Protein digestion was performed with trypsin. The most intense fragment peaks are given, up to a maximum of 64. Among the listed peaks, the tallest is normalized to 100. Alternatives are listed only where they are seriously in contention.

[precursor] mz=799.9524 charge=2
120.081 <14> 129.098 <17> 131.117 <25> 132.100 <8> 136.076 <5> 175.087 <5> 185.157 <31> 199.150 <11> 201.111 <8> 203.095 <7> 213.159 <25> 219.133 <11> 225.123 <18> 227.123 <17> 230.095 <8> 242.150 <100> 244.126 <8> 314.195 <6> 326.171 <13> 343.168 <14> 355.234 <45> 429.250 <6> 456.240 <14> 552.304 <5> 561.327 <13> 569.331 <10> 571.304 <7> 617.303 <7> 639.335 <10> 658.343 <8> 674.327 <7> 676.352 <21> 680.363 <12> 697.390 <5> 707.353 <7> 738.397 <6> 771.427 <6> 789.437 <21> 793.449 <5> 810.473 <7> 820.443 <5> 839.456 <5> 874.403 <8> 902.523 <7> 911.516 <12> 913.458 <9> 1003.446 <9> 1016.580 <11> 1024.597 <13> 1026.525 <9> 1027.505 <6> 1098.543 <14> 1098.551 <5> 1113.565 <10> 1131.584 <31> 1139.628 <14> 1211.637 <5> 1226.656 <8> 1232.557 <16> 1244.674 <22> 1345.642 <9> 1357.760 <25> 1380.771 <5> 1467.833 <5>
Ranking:
1) IQLIDNLLDKVDSI (50%)
2) IQLIDNLLDKVDSL (50%)
These differ only by I and L, which have the same mass.
Precursor neutral mass: 1597.890 Da
Explained peaks, taking the likeliest candidate: y1 at 132.100, y2 at 219.133, b2-NH3 at 225.123, b2 at 242.150, b3 at 355.234, y5 at 561.327, y6-H2O at 658.343, y6 at 676.352, b6-NH3 at 680.363, b6 at 697.390, y7-H2O at 771.427, y7 at 789.437, b7-NH3 at 793.449, b7 at 810.473, y8 at 902.523, y9 at 1016.580, y10-H2O at 1113.565, y10 at 1131.584, y11-H2O at 1226.656, y11 at 1244.674, y12 at 1357.760, b12 at 1380.771